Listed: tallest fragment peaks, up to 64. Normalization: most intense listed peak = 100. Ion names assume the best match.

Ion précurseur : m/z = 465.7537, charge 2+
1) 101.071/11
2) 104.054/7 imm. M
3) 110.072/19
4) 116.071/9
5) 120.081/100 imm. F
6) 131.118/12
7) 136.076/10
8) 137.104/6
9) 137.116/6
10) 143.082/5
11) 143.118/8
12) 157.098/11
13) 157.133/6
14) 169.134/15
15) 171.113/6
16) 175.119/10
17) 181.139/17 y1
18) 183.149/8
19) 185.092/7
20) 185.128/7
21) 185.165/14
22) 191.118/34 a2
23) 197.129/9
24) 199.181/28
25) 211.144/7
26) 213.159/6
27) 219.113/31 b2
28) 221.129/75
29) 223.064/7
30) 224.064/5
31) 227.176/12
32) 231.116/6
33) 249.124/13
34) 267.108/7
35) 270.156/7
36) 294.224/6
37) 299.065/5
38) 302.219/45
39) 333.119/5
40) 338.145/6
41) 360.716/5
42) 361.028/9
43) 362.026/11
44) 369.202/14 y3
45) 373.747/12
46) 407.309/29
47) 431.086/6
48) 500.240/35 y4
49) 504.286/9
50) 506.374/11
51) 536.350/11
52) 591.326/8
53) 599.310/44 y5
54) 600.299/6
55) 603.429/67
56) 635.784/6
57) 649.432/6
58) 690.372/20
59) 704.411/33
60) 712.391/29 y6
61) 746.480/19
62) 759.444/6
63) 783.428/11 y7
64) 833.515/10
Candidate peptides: {"FAIVMMGR(+6.02)": "99%"}
Monoisotopic mass: 929.4922 Da
Precursor mass error: +0.6 ppm
Share of listed intensity explained: 32%
Backbone bonds with an ion: 6 of 7
Source protein: Ubiquitin carboxyl-terminal hydrolase 7 (USP7, Q93009)
Protein positions: 1040-1047
Organism: Homo sapiens
Precursor neutral mass: 929.493 Da
Order not shown by the fragments: M6-G7

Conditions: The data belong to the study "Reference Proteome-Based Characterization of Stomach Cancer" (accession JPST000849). The sample is from Homo sapiens. Recorded for this sample: strain: SNU-1; material: cells; health: stomach cancer; fraction: fraction 7. The digest was prepared with trypsin. Mass spectrometer Q Exactive, fragmentation HCD.